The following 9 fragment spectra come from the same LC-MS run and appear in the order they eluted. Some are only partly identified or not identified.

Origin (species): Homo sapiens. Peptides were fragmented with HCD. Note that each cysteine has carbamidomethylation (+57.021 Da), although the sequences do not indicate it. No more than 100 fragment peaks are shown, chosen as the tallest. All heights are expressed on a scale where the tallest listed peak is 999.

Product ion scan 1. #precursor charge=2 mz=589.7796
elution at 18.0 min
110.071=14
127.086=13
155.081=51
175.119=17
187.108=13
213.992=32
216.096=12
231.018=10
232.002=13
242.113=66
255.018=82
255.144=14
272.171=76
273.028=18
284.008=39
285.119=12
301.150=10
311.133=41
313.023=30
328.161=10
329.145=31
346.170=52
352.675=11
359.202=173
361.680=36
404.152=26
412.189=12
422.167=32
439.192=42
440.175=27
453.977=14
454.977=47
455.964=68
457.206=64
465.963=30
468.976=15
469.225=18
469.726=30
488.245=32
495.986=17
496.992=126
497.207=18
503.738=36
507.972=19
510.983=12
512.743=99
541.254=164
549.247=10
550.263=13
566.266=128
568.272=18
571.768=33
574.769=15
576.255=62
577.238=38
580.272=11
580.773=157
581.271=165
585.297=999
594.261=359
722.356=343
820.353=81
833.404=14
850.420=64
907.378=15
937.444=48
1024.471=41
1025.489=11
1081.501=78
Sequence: PGSSQHPESPR (almost certain)
Calculated mass: 1177.5476 Da | Observed mass: 1177.545 Da
Identified fragments: 585.297 = y5, 594.261 = b6, 722.356 = y6, 359.202 = y3, 581.271 = parent-NH3++, 541.254 = y10++, 580.773 = parent-H2O++, 566.266 = a6, 512.743 = y9++, 820.353 = b8, 1081.501 = y10, 272.171 = y2, 242.113 = b3, 457.206 = b5, 850.420 = y7, 576.255 = b6-H2O, 155.081 = b2, 937.444 = y8, 439.192 = b5-H2O, 311.133 = b4-H2O, 1024.471 = y9, 577.238 = b6-NH3, 503.738 = y9-H2O++, 361.680 = y6++, 488.245 = y4, 329.145 = b4, 440.175 = b5-NH3, 568.272 = y5-NH3, 469.225 = y8++, 175.119 = y1, 907.378 = b9, 110.071 = imm. H, 255.144 = y2-NH3, 127.086 = a2, 216.096 = internal SQ, 352.675 = y6-H2O++, 301.150 = a4

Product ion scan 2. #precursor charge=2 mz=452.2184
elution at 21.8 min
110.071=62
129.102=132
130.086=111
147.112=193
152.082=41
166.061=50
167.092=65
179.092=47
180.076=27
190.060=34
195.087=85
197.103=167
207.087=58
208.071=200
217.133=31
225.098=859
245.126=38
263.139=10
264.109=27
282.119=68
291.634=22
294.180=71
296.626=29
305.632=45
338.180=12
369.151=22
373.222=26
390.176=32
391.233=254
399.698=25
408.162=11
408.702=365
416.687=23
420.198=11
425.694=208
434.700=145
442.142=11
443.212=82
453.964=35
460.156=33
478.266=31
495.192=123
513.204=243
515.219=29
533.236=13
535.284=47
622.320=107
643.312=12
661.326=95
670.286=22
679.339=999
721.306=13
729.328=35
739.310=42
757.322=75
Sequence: SHGSGSPFK (almost certain)
Calculated mass: 902.4246 Da | Observed mass: 902.422 Da
Identified fragments: 679.339 = y7, 225.098 = b2, 408.702 = y8++, 391.233 = y3, 513.204 = b6, 147.112 = y1, 197.103 = a2, 129.102 = y1-H2O, 495.192 = b6-H2O, 130.086 = y1-NH3, 622.320 = y6, 661.326 = y7-H2O, 195.087 = internal HG, 443.212 = parent-H2O++, 757.322 = b8, 294.180 = y2, 282.119 = b3, 167.092 = internal HG-CO, 110.071 = imm. H, 207.087 = b2-H2O, 535.284 = y5, 305.632 = b7++, 739.310 = b8-H2O, 245.126 = internal PF, 729.328 = a8, 217.133 = internal PF-CO, 478.266 = y4, 296.626 = b7-H2O++, 264.109 = b3-H2O, 373.222 = y3-H2O, 399.698 = y8-H2O++, 369.151 = b4, 408.162 = b5-H2O

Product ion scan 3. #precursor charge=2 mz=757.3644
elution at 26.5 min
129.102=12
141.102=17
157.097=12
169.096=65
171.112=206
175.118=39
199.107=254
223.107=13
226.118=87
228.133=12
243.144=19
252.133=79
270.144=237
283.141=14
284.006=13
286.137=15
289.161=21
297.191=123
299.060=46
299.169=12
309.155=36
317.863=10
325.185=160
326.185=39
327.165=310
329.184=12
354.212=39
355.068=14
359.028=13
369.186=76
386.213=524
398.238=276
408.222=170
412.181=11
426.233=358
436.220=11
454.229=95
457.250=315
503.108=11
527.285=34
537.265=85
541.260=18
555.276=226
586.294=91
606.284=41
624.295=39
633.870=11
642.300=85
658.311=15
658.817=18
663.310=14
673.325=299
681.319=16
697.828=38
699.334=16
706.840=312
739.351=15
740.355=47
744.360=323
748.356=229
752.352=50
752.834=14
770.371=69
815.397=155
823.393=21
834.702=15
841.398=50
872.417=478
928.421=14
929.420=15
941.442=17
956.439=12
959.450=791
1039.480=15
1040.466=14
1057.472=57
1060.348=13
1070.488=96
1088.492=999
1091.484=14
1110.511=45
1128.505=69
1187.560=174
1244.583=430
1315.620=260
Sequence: TPAGVESGAASEAPGGR (almost certain)
Calculated mass: 1512.7168 Da | Observed mass: 1512.714 Da
Identified fragments: 1088.492 = y12, 959.450 = y11, 386.213 = y4, 872.417 = y10, 1244.583 = y14, 426.233 = b5, 744.360 = y8, 457.250 = y5, 706.840 = y16++, 327.165 = b4, 673.325 = y7, 398.238 = a5, 1315.620 = y15, 199.107 = b2, 270.144 = b3, 748.356 = parent-H2O++, 555.276 = b6, 171.112 = a2, 1187.560 = y13, 408.222 = b5-H2O, 325.185 = internal PAGV, 815.397 = y9, 1070.488 = y12-H2O, 454.229 = internal PAGVE, 586.294 = y6, 226.118 = internal PAG, 537.265 = b6-H2O, 252.133 = b3-H2O, 369.186 = y4-NH3, 770.371 = b9, 1128.505 = b13, 169.096 = internal PA, 1057.472 = b12, 841.398 = b10, 752.352 = b9-H2O, 1110.511 = b13-H2O, 175.118 = y1, 624.295 = b7-H2O, 697.828 = y16-H2O++, 309.155 = b4-H2O, 289.161 = y3, 823.393 = b10-H2O, 658.817 = y15++ iso1, 541.260 = internal PAGVES, 941.442 = y11-H2O, 141.102 = internal PA-CO, 681.319 = b8-H2O, 699.334 = b8, 286.137 = internal GVE, 658.311 = y15++, 283.141 = internal APGG, 157.097 = internal GV, 129.102 = internal GV-CO, 299.169 = a4, 228.133 = internal AGV

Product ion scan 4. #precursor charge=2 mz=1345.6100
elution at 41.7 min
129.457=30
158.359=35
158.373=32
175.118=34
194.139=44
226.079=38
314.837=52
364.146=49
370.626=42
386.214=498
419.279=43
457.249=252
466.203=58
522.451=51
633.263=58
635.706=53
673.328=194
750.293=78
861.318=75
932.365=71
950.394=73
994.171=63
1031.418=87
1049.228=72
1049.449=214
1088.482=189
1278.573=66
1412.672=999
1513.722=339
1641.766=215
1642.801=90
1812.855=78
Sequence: SFEGAEEEAVQTPAGVESGAASEAPGGR (highly likely)
Calculated mass: 2689.2103 Da | Observed mass: 2689.205 Da
Identified fragments: 1412.672 = y16, 386.214 = y4, 1513.722 = y17, 457.249 = y5, 1641.766 = y18, 1049.449 = b10, 673.328 = y7, 1088.482 = y12, 1031.418 = b10-H2O, 750.293 = b7, 861.318 = b8-H2O, 932.365 = b9-H2O, 1278.573 = b12, 364.146 = b3, 175.118 = y1

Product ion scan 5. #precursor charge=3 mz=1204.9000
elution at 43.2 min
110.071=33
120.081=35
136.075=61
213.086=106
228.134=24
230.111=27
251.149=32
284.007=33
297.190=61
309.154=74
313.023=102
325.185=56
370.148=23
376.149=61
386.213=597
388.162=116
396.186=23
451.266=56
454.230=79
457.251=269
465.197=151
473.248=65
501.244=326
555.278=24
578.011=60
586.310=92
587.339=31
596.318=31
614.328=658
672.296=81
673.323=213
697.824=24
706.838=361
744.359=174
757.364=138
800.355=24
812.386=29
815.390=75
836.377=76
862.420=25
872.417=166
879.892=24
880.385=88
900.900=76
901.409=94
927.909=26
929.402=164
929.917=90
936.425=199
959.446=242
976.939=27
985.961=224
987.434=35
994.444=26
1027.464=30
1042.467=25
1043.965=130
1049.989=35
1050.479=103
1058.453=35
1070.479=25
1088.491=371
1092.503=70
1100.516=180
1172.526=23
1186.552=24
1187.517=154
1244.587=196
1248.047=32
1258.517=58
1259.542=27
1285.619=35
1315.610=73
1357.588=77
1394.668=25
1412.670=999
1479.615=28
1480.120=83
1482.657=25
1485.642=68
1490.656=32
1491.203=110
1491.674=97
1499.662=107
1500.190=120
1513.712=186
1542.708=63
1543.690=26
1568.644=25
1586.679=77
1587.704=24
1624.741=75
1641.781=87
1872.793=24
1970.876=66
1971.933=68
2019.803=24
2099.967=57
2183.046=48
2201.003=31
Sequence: YSHLLPPNSFEGAEEEAVQTPAGVESGAASEAPGGR at M+1 (highly likely)
Calculated mass: 3610.6812 Da | Observed mass: 3611.678 Da (M+1 peak)
Identified fragments: 1412.670 = y16, 614.328 = b5, 386.213 = y4, 1088.491 = y12, 706.838 = y16++, 501.244 = b4, 457.251 = y5, 959.446 = y11, 985.961 = b18++, 673.323 = y7, 936.425 = b17++, 1244.587 = y14, 1513.712 = y17, 1100.516 = b20++, 744.359 = y8, 872.417 = y10, 757.364 = y17++, 388.162 = b3, 1499.662 = y31++, 901.409 = b16++ iso1, 1641.781 = y18, 672.296 = internal PPNSFE, 454.230 = internal PAGVE, 836.377 = b15++, 900.900 = b16++, 1624.741 = y18-NH3, 815.390 = y9, 309.154 = internal PPN, 1315.610 = y15, 1970.876 = b18, 473.248 = a4, 1542.708 = b14, 136.075 = imm. Y, 325.185 = internal PAGV, 451.266 = internal SHLL, 120.081 = imm. F, 1285.619 = b11, 1049.989 = b19++, 110.071 = imm. H, 1490.656 = y31-H2O++, 251.149 = internal HL, 596.318 = b5-H2O, 812.386 = y18-H2O++, 976.939 = b18-H2O++, 230.111 = internal QT, 927.909 = b17-NH3++, 1394.668 = y16-H2O, 1070.479 = y12-H2O, 862.420 = y19-NH3++, 697.824 = y16-H2O++, 228.134 = internal VQ, 396.186 = internal PPNS, 370.148 = b3-H2O

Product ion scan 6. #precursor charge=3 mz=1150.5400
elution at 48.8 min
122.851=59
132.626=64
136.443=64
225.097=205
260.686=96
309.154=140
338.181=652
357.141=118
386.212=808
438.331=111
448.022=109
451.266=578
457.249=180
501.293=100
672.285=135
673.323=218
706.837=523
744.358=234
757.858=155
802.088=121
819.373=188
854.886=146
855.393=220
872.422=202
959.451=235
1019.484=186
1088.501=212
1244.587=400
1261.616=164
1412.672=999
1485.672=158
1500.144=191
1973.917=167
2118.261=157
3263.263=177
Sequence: SHLLPPNSFEGAEEEAVQ(deam)TPAGVESGAASEAPGGR (more likely than not); else SHLLPPNSFEGAEEEAVQTPAGVESGAASEAPGGR at M+1 (less likely)
Observed mass: 3448.598 Da
Identified fragments, taking the likeliest candidate: 1412.672 = y16, 386.212 = y4, 338.181 = b3, 451.266 = b4, 706.837 = y16++, 1244.587 = y14, 959.451 = y11, 744.358 = y8, 855.393 = y10-NH3, 673.323 = y7, 1088.501 = y12, 225.097 = b2, 872.422 = y10, 819.373 = b15++, 1019.484 = b19++, 457.249 = y5, 854.886 = b16++, 309.154 = internal PPN

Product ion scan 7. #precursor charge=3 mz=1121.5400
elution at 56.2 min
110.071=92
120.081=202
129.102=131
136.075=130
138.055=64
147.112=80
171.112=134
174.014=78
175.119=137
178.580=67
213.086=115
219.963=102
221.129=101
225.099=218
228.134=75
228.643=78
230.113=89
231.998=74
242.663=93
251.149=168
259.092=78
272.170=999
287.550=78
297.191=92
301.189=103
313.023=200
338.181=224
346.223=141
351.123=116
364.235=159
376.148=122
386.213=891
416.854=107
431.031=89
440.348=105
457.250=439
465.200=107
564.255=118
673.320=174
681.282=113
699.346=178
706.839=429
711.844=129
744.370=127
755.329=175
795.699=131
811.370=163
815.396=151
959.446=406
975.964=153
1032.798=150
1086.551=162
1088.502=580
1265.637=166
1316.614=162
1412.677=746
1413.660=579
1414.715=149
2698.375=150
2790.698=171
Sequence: HLLPPNSFEGAEEEAVQTPAGVESGAASEAPGGR at M+1 (more likely than not); else HLLPPNSFEGAEEEAVQ(deam)TPAGVESGAASEAPGGR (less likely)
Observed mass: 3361.598 Da (M+1 peak)
Identified fragments, taking the likeliest candidate: 386.213 = y4, 1412.677 = y16, 1088.502 = y12, 457.250 = y5, 706.839 = y16++, 959.446 = y11, 120.081 = imm. F, 673.320 = y7, 251.149 = b2, 811.370 = b15++, 364.235 = b3, 815.396 = y9, 346.223 = b3-H2O, 175.119 = y1, 171.112 = internal AV, 744.370 = y8, 110.071 = imm. H, 230.113 = internal QT, 259.092 = internal EE, 228.134 = internal VQ

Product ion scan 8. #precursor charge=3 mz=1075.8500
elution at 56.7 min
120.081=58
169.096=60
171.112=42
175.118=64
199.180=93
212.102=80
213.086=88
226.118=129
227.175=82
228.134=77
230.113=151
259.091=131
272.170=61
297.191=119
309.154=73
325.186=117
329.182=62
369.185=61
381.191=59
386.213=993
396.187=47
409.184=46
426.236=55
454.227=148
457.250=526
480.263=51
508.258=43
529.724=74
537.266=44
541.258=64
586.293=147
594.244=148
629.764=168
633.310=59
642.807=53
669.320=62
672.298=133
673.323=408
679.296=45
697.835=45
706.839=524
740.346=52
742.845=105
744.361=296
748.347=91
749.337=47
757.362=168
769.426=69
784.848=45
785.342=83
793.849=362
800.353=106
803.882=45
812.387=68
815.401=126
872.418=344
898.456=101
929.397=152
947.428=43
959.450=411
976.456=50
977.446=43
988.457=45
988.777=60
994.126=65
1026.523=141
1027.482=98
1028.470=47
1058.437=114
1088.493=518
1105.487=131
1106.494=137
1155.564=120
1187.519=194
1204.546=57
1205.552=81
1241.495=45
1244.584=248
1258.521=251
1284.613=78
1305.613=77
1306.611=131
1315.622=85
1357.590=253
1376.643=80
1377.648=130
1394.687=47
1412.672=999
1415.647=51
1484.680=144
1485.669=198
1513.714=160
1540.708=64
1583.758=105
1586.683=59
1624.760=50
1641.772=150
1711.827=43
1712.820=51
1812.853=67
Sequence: LLPPNSFEGAEEEAVQTPAGVESGAASEAPGGR at M+1 (highly likely)
Calculated mass: 3223.5269 Da | Observed mass: 3224.528 Da (M+1 peak)
Identified fragments: 1412.672 = y16, 386.213 = y4, 457.250 = y5, 706.839 = y16++, 1088.493 = y12, 959.450 = y11, 673.323 = y7, 872.418 = y10, 744.361 = y8, 1244.584 = y14, 757.362 = y17++, 1513.714 = y17, 230.113 = internal QT, 1641.772 = y18, 454.227 = internal PAGVE, 586.293 = y6, 1484.680 = b14, 1026.523 = b10, 672.298 = internal PPNSFE, 259.091 = internal EE, 226.118 = internal PAG, 815.401 = y9, 1155.564 = b11, 325.186 = internal PAGV, 1583.758 = b15, 898.456 = b8, 199.180 = a2, 1315.622 = y15, 227.175 = b2, 212.102 = internal PN, 1284.613 = b12, 228.134 = internal VQ, 309.154 = internal PPN, 769.426 = b7, 812.387 = y18-H2O++, 1812.853 = b17, 541.258 = internal PAGVES, 175.118 = y1, 329.182 = internal VQT, 369.185 = y4-NH3, 169.096 = internal PA, 120.081 = imm. F, 426.236 = internal VQTP, 1712.820 = b16 iso1, 1624.760 = y18-NH3, 396.187 = internal PPNS, 697.835 = y16-H2O++, 1711.827 = b16, 171.112 = internal AV

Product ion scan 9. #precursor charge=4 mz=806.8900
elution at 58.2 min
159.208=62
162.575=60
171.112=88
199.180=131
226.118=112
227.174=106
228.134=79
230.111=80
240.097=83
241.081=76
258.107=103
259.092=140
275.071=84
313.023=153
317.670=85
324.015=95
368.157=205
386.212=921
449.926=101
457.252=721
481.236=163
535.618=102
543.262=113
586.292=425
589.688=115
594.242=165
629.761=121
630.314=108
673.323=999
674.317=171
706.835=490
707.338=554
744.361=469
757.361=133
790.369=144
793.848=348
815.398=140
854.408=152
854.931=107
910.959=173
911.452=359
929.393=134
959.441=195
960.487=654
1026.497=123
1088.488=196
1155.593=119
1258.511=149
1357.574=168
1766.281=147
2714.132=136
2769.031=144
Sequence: LLPPNSFEGAEEEAVQTPAGVESGAASEAPGGR (highly likely)
Calculated mass: 3223.5269 Da | Observed mass: 3223.531 Da
Identified fragments: 673.323 = y7, 386.212 = y4, 457.252 = y5, 707.338 = y16++ iso1, 706.835 = y16++, 744.361 = y8, 586.292 = y6, 1088.488 = y12, 959.441 = y11, 854.408 = y10-H2O, 259.092 = internal EE, 815.398 = y9, 757.361 = y17++, 199.180 = a2, 226.118 = internal PAG, 227.174 = b2, 258.107 = internal EGA, 171.112 = internal AV, 240.097 = internal EGA-H2O, 230.111 = internal QT, 228.134 = internal VQ, 241.081 = internal EE-H2O